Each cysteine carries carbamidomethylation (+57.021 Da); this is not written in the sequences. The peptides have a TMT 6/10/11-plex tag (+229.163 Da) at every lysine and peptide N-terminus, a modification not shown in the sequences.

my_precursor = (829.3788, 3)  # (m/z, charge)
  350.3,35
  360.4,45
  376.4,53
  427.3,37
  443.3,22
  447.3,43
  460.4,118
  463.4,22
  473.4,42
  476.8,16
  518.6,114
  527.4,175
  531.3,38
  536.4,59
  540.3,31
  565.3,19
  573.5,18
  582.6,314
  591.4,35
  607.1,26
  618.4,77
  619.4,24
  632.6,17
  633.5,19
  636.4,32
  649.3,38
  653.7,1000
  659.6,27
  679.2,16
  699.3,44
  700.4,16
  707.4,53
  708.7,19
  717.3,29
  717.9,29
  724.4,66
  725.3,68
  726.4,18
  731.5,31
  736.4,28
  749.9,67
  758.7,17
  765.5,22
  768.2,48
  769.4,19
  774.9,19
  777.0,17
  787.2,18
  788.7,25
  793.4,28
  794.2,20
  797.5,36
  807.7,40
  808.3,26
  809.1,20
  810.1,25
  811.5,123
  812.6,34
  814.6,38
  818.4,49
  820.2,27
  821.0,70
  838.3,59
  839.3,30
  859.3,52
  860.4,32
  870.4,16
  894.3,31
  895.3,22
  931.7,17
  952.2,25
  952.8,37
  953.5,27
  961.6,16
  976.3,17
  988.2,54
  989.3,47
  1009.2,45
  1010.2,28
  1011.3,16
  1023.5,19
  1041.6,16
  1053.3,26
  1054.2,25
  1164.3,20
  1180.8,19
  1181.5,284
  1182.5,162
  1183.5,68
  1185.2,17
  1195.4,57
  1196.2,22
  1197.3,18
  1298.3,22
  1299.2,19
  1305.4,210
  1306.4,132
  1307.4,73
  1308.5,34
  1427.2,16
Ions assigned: b7²⁺ at 527.4; b8-H2O²⁺ at 582.6; y8²⁺ at 653.7; y3 at 699.3; y3 13C at 700.4; y9²⁺ at 717.3; b4 at 725.3; b4 13C at 726.4; b5 at 838.3; b5 13C at 839.3; y4 at 859.3; y4 13C at 860.4; b7 at 1053.3; b8 at 1181.5; b8 13C at 1182.5; y8 at 1305.4; y8 13C at 1306.4
Putative IDs:
  N[Deamidated]GYCLNTQPGYECYCK - 95%
Modified residues: deamidation on N1; Elemental formula: C101[13C]8H162N24[15N]2O34S3; Calculated mass: 2485.1118 Da; Precursor mass error: +1.1 ppm; Intensity explained: 48%; Cleavages seen: 6 of 15; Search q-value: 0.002; Source protein: Latent-transforming growth factor beta-binding protein 1 (Ltbp1, Q8CG19); Species: Mus musculus

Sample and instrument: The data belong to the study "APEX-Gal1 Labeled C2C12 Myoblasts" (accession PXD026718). Material from Mus musculus was analysed. The sample: strain: C2C12; material: myoblast cells; treatment: APEX-galectin-1 proximity labeling; extract: streptavidin enrichment of biotinylated proteins. The sample was digested using trypsin. Instrument and fragmentation method: Orbitrap Fusion, CID. Fragments were measured at unit resolution, so match them within 0.5 m/z.